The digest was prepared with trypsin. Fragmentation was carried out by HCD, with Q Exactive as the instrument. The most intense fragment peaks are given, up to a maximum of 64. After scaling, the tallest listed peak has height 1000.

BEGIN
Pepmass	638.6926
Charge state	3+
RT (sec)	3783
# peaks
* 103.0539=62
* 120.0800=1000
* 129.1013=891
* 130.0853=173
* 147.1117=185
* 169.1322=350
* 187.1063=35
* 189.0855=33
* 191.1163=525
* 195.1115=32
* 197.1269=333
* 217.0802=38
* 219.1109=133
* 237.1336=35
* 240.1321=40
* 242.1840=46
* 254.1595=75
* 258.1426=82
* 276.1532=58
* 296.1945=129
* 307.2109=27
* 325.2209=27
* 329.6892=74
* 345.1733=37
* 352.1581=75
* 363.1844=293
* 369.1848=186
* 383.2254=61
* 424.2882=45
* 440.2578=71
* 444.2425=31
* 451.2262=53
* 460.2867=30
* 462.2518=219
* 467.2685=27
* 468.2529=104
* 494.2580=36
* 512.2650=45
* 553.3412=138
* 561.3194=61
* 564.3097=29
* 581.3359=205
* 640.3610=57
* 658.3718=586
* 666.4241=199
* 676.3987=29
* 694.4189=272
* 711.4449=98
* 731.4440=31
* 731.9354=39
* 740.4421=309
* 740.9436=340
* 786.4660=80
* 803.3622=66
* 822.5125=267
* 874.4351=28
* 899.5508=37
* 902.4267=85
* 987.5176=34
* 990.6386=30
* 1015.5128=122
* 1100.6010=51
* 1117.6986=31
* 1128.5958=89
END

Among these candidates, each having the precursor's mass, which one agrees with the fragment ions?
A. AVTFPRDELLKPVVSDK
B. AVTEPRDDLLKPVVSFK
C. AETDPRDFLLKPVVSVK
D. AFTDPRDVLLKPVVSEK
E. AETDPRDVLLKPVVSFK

D, which is AFTDPRDVLLKPVVSEK. How many b and y ions does each candidate match? 1 for A, 2 for B, 1 for C, 15 for D and 2 for E.

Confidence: confident
Fragment assignments: 120.0800 -> immonium F | 129.1013 -> y1-H2O | 130.0853 -> y1-NH3 | 147.1117 -> y1 | 169.1322 -> internal PV-CO | 187.1063 -> internal VS | 189.0855 -> internal TD-CO | 191.1163 -> a2 | 197.1269 -> internal PV | 217.0802 -> internal TD | 219.1109 -> b2 | 242.1840 -> internal LK | 254.1595 -> internal PR | 258.1426 -> y2-H2O | 276.1532 -> y2 | 296.1945 -> internal PVV | 325.2209 -> internal KPV | 329.6892 -> y6^2 | 345.1733 -> y3-H2O | 363.1844 -> y3 | 369.1848 -> internal DPR | 383.2254 -> internal PVVS | 424.2882 -> internal KPVV | 444.2425 -> y4-H2O | 462.2518 -> y4 | 468.2529 -> internal PRDV | 512.2650 -> internal PVVSE | 561.3194 -> y5 | 581.3359 -> internal PRDVL | 640.3610 -> y6-H2O | 658.3718 -> y6 | 694.4189 -> internal PRDVLL | 731.4440 -> y13-H2O^2 | 731.9354 -> y13-NH3^2 | 740.4421 -> y13^2 | 740.9436 -> y13^2 13C | 786.4660 -> y7 | 803.3622 -> b7 | 874.4351 -> a8 | 899.5508 -> y8 | 902.4267 -> b8 | 987.5176 -> a9 | 1015.5128 -> b9 | 1100.6010 -> a10 | 1128.5958 -> b10